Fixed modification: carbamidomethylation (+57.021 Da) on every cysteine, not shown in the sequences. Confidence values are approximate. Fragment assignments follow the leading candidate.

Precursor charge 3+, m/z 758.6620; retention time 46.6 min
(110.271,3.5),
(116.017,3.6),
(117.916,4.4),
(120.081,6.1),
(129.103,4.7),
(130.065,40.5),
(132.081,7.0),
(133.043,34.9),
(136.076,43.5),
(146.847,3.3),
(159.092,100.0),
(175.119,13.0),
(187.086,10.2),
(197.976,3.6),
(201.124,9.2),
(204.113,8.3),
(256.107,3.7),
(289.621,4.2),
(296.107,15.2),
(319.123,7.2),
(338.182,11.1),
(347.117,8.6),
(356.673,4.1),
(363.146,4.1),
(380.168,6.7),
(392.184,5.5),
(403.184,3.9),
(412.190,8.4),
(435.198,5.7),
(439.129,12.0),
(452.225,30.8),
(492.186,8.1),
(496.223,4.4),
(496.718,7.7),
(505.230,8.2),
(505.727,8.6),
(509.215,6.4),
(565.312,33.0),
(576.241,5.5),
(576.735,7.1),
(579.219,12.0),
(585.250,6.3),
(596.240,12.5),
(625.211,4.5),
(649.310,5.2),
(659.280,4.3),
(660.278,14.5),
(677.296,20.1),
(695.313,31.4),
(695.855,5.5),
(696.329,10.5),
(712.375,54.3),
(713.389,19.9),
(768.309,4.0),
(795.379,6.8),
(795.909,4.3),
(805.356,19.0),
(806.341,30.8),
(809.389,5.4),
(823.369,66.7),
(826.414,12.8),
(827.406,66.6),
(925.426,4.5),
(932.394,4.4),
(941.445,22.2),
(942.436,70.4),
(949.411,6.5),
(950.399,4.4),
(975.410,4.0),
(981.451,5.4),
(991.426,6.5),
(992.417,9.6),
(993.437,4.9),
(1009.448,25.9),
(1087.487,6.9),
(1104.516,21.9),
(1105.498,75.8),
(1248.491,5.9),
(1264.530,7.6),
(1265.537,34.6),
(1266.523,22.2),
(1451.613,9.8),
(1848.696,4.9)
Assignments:
120.081,imm(F)
133.043,imm(C(cam))
136.076,imm(Y)
159.092,imm(W)
175.119,y1
289.621,b5-18^2
319.123,int. WC-28
338.182,y2
347.117,int. WC
363.146,b3-17
380.168,b3
403.184,b7-18^2
412.190,b7^2
435.198,y3-17
439.129,int. CYD
452.225,y3
492.186,b4-17
496.223,b8-18^2
496.718,b8-17^2
505.230,b8^2
505.727,b8^2 isotope
509.215,b4
565.312,y4
576.241,b9-18^2
576.735,b9-17^2
579.219,b5-17
585.250,b9^2
596.240,b5
625.211,int. WCYD
677.296,b6-18
695.313,b6
712.375,y5
795.379,a7
805.356,b7-18
806.341,b7-17
823.369,b7
827.406,y6
942.436,y7
981.451,a8
991.426,b8-18
992.417,b8-17
1009.448,b8
1087.487,y8-18
1105.498,y8
1248.491,y9-17
1265.537,y9
1451.613,y10
Candidates:
1. QNHESVQWCYDN(+0.98)FINYR (confidence 98%)
Formula: C100H136N28O32S
Calculated monoisotopic mass: 2272.9596 Da
Backbone bonds with an ion: 14 of 16
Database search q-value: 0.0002
Protein match: ATP-dependent RNA helicase DHX15 (DHX15, O43143)
Residues: 636-652
Observed mass: 2272.964 Da
Residues the ladder does not order: Q1-H3

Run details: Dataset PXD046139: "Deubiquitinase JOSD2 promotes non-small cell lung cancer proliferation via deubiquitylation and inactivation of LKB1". Organism of origin: Homo sapiens. Recorded for this sample: material: cell lysate affinity pull-down. Digestion protease: trypsin. For these measurements the instrument was Q Exactive Plus and fragmentation was done by HCD.